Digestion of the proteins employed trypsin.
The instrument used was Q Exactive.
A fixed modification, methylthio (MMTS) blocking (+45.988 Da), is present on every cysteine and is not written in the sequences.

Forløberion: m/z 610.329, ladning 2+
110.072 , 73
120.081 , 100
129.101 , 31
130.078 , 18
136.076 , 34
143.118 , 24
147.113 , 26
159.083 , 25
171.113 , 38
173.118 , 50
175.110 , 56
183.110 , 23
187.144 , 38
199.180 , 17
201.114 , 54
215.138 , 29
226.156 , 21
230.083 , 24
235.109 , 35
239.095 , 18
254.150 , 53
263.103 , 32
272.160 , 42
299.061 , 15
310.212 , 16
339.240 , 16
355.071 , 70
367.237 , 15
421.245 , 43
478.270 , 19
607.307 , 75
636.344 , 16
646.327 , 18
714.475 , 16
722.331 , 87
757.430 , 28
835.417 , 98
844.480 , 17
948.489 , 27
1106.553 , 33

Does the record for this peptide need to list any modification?
No, nothing to report.

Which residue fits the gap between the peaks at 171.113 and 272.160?
The difference is 101.047, which corresponds to threonine (T), residue mass 101.048.

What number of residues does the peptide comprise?
The peptide has 11 residues.

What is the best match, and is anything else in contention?
  IGTLLDGIICR (0.99)

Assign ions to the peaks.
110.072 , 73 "?"
120.081 , 100 "?"
129.101 , 31 "?"
130.078 , 18 "?"
136.076 , 34 "?"
143.118 , 24 "a2"
147.113 , 26 "?"
159.083 , 25 "?"
171.113 , 38 "b2"
173.118 , 50 "?"
175.110 , 56 "?"
183.110 , 23 "?"
187.144 , 38 "?"
199.180 , 17 "?"
201.114 , 54 "?"
215.138 , 29 "?"
226.156 , 21 "?"
230.083 , 24 "?"
235.109 , 35 "?"
239.095 , 18 "?"
254.150 , 53 "b3-H2O"
263.103 , 32 "?"
272.160 , 42 "b3"
299.061 , 15 "?"
310.212 , 16 "?"
339.240 , 16 "?"
355.071 , 70 "?"
367.237 , 15 "b4-H2O"
421.245 , 43 "?"
478.270 , 19 "?"
607.307 , 75 "y5"
636.344 , 16 "?"
646.327 , 18 "?"
714.475 , 16 "?"
722.331 , 87 "y6"
757.430 , 28 "?"
835.417 , 98 "y7"
844.480 , 17 "?"
948.489 , 27 "y8"
1106.553 , 33 "y10"

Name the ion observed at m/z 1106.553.
Identity of m/z 1106.553: y10 - the last 10 residues (GTLLDGIICR), charge 1+.